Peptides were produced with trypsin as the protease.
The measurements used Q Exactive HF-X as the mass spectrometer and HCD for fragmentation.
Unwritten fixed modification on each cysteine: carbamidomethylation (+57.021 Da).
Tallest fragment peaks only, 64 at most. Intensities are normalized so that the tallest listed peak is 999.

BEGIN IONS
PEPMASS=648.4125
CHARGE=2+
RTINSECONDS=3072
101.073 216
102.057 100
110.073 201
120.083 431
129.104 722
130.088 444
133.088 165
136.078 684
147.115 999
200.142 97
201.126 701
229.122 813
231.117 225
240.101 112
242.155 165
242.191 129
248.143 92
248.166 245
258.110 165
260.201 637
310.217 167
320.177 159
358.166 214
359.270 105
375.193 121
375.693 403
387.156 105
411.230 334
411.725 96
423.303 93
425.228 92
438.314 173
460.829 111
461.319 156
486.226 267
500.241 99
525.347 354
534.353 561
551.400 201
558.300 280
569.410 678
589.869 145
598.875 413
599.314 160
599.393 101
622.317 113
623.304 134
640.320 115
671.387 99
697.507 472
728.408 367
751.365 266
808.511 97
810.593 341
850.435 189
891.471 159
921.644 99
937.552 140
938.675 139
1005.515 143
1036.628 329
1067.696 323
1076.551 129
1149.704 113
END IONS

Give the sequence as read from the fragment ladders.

A neutral mass of 1294.810 Da follows from the precursor at m/z 648.4125 with charge 2+.

Reading the y ions from the C-terminus, with water plus a proton (19.018) as the start:
y1 147.115: +128.097 = K
y2 260.201: +113.086 = L/I
y3 359.270: +99.069 = V
y5 569.410: +210.140 = possibly L/I + P
y6 697.507: +128.097 = K
y7 810.593: +113.086 = L/I
y9 1067.696: +257.103 = possibly A + W, or C(+57.02) + P, or E + Q
Last y ion to MH+: 228.12 = possibly D + L/I, or E + V

b ladder from the N-terminus, baseline proton = 1.007:
b2 229.122: +228.115 = possibly D + L/I, or E + V
b3 358.166: +129.044 = E
b4 486.226: +128.060 = Q
b5 599.314: +113.088 = L/I
b? 937.552: +338.238 = a gap that this step does not resolve
b? 1036.628: +99.076 = V
b? 1149.704: +113.076 = L/I
MH+ - H2O - last b ion: 128.10 = K

That gives [228.115 Da]EQLK[210.140 Da]VLK; these steps do not settle the rest. I and L are not distinguished.

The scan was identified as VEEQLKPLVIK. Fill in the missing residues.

VE accounts for the 228.115 gap (calc. 228.111).
PL accounts for the 210.140 gap (calc. 210.137).
The whole peptide comes to 1294.786 Da, against 1294.810 measured.

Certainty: very high
Annotated peaks: 101.073: Imm-Q | 102.057: Imm-E | 129.104: y1-H2O | 130.088: y1-NH3 | 147.115: y1 | 201.126: a2 | 229.122: b2 | 240.101: internal-EQ-H2O | 242.155: internal-QL | 242.191: y2-H2O | 258.110: internal-EQ | 260.201: y2 | 310.217: internal-PLV | 358.166: b3 | 359.270: y3 | 387.156: internal-EEQ | 423.303: internal-PLVI | 438.314: internal-KPLV | 461.319: y8-NH3²⁺ | 486.226: b4 | 500.241: internal-EEQL | 525.347: y9-H2O²⁺ | 534.353: y9²⁺ | 569.410: y5 | 589.869: y10-H2O²⁺ | 598.875: y10²⁺ | 599.314: b5 | 697.507: y6 | 810.593: y7 | 937.552: b8 | 1036.628: b9 | 1067.696: y9 | 1149.704: b10